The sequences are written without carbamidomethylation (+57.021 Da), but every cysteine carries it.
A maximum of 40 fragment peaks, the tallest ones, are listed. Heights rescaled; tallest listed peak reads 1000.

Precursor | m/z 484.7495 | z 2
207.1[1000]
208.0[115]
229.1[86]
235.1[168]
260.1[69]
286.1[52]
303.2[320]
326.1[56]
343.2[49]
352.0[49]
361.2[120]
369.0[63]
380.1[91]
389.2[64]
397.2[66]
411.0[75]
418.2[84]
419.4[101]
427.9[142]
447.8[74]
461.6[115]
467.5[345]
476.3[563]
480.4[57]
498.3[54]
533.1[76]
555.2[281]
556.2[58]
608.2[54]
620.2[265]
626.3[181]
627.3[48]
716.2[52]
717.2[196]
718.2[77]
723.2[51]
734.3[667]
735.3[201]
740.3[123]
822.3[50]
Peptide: GGNNAGHTIK (0.99)
Mods: none; Elemental formula: C39H65N15O14; Protein: Adenylosuccinate synthetase (purA, P29726); Location: 35-44; Peptide ends: one end was not made by the enzyme; Order not fixed by the main ion series: none
Assignments: b3+ = 229.1, y2+ = 260.1, b4-NH3+ = 326.1, y3+ = 361.2, b5-NH3+ = 397.2, y8++ = 427.9, y4+ = 498.3, y5+ = 555.2, y5+ M+1 = 556.2, b7+ = 608.2, y6+ = 626.3, y6+ M+1 = 627.3, y7+ = 740.3, b9+ = 822.3

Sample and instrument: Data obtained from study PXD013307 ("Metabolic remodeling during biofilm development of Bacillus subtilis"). Sample source (organism): Bacillus subtilis subsp. subtilis NCIB 3610 = ATCC 6051 = DSM 10. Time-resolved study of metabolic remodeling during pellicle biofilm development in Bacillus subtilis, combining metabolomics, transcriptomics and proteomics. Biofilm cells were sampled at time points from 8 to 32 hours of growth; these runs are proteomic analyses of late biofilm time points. The protein sample was treated with trypsin for digestion. For these spectra the fragmentation method was HCD. Fragment m/z values are accurate only to about 0.5.